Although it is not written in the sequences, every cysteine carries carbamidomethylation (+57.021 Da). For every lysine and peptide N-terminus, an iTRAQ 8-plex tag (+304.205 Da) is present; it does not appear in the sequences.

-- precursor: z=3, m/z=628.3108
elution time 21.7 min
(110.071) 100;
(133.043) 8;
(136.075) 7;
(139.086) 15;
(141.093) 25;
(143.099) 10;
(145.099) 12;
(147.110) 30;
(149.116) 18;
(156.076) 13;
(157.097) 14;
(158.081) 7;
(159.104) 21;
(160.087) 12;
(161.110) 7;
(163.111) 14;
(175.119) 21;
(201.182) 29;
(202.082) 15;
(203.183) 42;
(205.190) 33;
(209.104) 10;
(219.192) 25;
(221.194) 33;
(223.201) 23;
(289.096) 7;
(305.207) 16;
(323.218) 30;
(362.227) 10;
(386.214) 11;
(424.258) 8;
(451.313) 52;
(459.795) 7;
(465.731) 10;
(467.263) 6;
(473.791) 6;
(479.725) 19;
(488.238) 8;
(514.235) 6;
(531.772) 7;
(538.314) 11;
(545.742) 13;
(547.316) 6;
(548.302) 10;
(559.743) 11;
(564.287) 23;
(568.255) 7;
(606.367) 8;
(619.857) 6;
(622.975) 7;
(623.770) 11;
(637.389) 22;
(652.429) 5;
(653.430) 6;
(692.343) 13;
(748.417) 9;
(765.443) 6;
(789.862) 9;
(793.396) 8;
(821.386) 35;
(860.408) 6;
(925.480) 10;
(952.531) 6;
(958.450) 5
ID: GSDQEHCQWK (confidence 99%)
Chemical formula: C66[13C]14H123N23[15N]2O25S
Monoisotopic mass: 1881.9253 Da
Error: -7.8 ppm
Source protein: MAM and LDL-receptor class A domain-containing protein 1 (C7M84_003985, A0A3R7P772)
Position in protein: 717-726
Organism: Penaeus vannamei
Matched peaks:
110.071 → imm(H)
133.043 → imm(C(cam))
305.207 → whole tag
362.227 → b1+
451.313 → y1+
479.725 → b6++
531.772 → y5++
559.743 → b7++
564.287 → b3+
623.770 → b8++
637.389 → y2+
692.343 → b4+
748.417 → y3-NH3+
765.443 → y3+
793.396 → a5+
821.386 → b5+
925.480 → y4+
958.450 → b6+

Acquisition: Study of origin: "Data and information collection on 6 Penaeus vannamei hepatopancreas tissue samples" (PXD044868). The origin of the sample is Penaeus vannamei. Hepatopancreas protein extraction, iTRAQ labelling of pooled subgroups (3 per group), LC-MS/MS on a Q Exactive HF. The sample: material: hepatopancreas; treatment: white spot syndrome virus infection; time: 12 h post infection. The digestion used trypsin. Data acquired on Q Exactive HF.